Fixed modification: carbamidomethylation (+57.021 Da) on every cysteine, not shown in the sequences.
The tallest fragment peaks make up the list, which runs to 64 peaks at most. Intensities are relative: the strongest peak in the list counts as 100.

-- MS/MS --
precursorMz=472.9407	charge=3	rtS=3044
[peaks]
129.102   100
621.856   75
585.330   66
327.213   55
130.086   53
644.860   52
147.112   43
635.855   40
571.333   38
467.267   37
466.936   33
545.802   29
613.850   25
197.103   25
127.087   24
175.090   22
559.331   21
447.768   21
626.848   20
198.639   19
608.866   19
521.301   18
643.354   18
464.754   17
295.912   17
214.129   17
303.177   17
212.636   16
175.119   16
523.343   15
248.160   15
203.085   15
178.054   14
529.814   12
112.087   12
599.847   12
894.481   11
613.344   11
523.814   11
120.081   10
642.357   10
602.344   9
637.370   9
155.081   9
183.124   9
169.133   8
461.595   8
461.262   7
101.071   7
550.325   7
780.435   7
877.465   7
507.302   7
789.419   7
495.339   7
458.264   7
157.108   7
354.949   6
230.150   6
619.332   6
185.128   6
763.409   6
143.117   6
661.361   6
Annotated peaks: 129.102 (y1-H2O) | 585.330 (b10(2+)) | 327.213 (b3) | 130.086 (y1-NH3) | 147.112 (y1) | 635.855 (b11(2+)) | 467.267 (p-NH3(3+)) | 466.936 (p-H2O(3+)) | 545.802 (y9(2+)) | 197.103 (b2-NH3) | 447.768 (b8(2+)) | 626.848 (b11-H2O(2+)) | 521.301 (b9(2+)) | 214.129 (b2) | 212.636 (b4(2+)) | 248.160 (y2) | 112.087 (Imm-R-NH3) | 894.481 (y7) | 120.081 (Imm-F) | 602.344 (y10(2+)) | 637.370 (b6) | 101.071 (Imm-Q) | 780.435 (y6) | 230.150 (y2-H2O) | 763.409 (y6-NH3)
Peptide call: GRIPVNTRFQTK (0.99)
Modifications: none; Molecular formula: C62H105N21O17; Precursor error: +0.4 ppm; Explained intensity: 53%; Bond coverage: 9 of 11; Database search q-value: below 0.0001; Source protein: Dihydrolipoyl dehydrogenase, mitochondrial (DLD, P09622); Protein positions: 335-346; Species: Homo sapiens; Measured neutral mass: 1415.800 Da

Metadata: The study covers Homo sapiens and Mus musculus. Enzymatic digestion was performed using trypsin. Data were collected on Q Exactive.